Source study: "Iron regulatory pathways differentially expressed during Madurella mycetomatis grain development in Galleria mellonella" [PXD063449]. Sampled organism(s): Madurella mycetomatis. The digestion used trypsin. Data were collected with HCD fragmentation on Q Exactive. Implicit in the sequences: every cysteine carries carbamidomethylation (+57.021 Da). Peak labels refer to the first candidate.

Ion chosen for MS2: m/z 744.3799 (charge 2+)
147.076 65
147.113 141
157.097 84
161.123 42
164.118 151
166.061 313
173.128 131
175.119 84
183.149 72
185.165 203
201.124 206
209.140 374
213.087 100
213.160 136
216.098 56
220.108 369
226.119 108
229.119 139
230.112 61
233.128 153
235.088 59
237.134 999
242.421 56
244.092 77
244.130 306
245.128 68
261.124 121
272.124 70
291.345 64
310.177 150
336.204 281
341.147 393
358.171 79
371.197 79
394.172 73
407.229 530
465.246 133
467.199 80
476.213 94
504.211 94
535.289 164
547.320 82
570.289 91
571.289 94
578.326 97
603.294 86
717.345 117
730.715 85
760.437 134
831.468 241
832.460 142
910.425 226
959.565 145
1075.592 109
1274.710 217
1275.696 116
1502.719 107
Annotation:
147.113: y1 +K
310.177: y2 +Y
407.229: y3 +P
570.289: y4 +Y
910.425: y7 +PDQ
237.134: b2 +VH
336.204: b3 +V
465.246: b4 +E
578.326: b5 +L
209.140: a2
341.147: internal PDQ
504.211: internal PDQY
Peptide matches:
* VHVELPDQYPYK [0.99]
Formula: C70H102N16O20
Calculated mass: 1486.7456 Da
Matched intensity: 39%
Bond coverage: 8 of 11
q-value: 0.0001
Protein: Ubiquitin-conjugating enzyme E2 8 (MMYC01_207664, A0A175VQ47)
Protein positions: 92-103